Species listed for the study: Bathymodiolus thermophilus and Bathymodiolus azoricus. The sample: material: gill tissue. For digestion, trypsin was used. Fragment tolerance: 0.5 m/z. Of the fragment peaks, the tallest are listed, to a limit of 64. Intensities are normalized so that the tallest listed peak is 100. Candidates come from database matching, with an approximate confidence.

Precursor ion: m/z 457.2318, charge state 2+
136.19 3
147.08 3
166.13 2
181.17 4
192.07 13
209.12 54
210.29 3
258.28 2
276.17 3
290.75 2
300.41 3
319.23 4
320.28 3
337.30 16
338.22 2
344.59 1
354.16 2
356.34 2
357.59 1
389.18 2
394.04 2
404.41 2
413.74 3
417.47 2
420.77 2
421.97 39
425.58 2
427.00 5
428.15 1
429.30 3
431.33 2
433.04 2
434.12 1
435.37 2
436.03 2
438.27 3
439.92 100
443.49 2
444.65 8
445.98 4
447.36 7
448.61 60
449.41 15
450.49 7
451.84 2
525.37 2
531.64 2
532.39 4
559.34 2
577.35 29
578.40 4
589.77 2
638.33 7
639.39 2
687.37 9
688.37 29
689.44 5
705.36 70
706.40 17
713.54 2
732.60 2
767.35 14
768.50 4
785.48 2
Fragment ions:
y1 +K	147.08
y2 +E	276.17
y5 +GML	577.35
y6 +Q	705.36
y7^2+ +H	421.97
b2 +AH	209.12
b3 +Q	337.30
b5 +GM	525.37
b6 +L	638.33
b7 +E	767.35
y6-H2O	687.37
y6-NH3	688.37
b2-NH3	192.07
b3-H2O	319.23
a2	181.17
p-H2O^2+	448.61
y5 M+1	578.40
b6 M+1	639.39
y6-NH3 M+1	689.44
y6 M+1	706.40
b7 M+1	768.50
Candidates, best first:
  AHQGMLEK - 99%
Modifications: none; Molecular formula: C38H64N12O12S; Calculated monoisotopic mass: 912.4487 Da; Mass error: +0.3 ppm; Matched intensity: 64%; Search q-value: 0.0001; Residues whose order the peaks leave open: G4-M5